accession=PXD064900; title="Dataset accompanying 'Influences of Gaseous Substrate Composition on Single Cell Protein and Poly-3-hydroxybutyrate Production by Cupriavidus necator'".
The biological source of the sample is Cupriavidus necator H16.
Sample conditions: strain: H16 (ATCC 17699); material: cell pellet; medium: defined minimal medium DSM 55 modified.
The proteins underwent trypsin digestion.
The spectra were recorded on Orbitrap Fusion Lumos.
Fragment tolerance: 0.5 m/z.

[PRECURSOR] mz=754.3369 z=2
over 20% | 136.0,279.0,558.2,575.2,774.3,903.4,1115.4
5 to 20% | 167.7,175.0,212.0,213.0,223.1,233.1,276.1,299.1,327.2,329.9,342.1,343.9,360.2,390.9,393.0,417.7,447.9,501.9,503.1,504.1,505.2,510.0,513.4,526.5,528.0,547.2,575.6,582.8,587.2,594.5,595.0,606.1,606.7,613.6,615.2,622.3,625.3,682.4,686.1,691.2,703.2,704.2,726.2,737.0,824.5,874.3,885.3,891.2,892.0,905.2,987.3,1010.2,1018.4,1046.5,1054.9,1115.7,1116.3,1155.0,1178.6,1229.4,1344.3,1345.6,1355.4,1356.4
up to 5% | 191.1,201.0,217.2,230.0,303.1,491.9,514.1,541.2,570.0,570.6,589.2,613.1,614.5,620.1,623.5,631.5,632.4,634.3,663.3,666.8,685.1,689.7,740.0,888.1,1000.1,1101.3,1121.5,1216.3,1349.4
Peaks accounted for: {"y(1)": 175.0, "y(2)": 276.1, "b(2)": 279.0, "b(3)": 393.0, "y(4)": 504.1, "y(9)(2+)": 510.0, "y(10)(2+) or y(5)-NH3": 558.2, "y(5)": 575.2, "y(11)(2+)": 615.2, "y(6)-NH3": 686.1, "y(6)": 703.2, "y(6) isotope": 704.2, "y(7)": 774.3, "y(8)-H2O": 885.3, "y(8)": 903.4, "b(9)-NH3": 987.3, "y(9)": 1018.4, "b(10)-H2O": 1101.3, "y(10)": 1115.4, "y(11)": 1229.4, "y(12)": 1344.3}
Ranked matches:
1. YDNPDEAQADITR 99%
PTMs: none; Formula: C62H94N18O26; Mass error: +0.4 ppm; Cleavages seen: 11 of 12; Measured neutral mass: 1506.659 Da